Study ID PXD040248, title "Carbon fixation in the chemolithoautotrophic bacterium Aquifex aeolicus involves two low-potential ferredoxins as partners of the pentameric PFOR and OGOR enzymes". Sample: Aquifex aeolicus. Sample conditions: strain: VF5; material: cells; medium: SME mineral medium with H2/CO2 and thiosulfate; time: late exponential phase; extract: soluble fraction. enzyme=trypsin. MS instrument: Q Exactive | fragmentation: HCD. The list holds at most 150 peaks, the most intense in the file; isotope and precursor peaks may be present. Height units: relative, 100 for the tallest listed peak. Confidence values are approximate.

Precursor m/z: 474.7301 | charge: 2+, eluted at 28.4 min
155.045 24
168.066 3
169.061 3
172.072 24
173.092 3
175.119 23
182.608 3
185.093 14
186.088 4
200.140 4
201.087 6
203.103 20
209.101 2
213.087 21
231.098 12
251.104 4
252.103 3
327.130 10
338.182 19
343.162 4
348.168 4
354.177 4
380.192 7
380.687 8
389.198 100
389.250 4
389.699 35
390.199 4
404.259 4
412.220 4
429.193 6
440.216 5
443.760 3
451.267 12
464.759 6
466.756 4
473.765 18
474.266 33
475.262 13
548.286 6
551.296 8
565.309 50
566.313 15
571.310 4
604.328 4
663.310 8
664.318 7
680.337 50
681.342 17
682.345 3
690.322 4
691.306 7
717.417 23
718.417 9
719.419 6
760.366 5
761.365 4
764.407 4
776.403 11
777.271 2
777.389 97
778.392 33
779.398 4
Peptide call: GNPDNIYR
ID confidence: almost certain, 99%
Modifications: none
Molecular formula: C40H61N13O14
Matched intensity: 71%
Cleavages seen: 6 of 7
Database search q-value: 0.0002
Protein: Anthranilate synthase component 1 (trpE, O66849)
Precursor neutral mass: 947.446 Da
Order not shown by the fragments: G1-N2
Annotation: 389.198 = y6++, 777.389 = y6, 680.337 = y5, 565.309 = y4, 389.699 = y6++ M+1, 778.392 = y6 M+1, 155.045 = b2-NH3, 172.072 = b2, 175.119 = y1, 213.087 = int. PD, 338.182 = y2, 681.342 = y5 M+1, 566.313 = y4 M+1, 185.093 = int. PD-CO, 451.267 = y3, 327.130 = int. NPD, 663.310 = y5-NH3, 380.687 = y6-NH3++, 380.192 = y6-H2O++, 664.318 = y5-NH3 M+1, 548.286 = y4-NH3, 440.216 = int. PDNI, 760.366 = y6-NH3, 779.398 = y6 M+2, 761.365 = y6-NH3 M+1, 343.162 = int. DNI, 390.199 = y6++ M+2, 682.345 = y5 M+2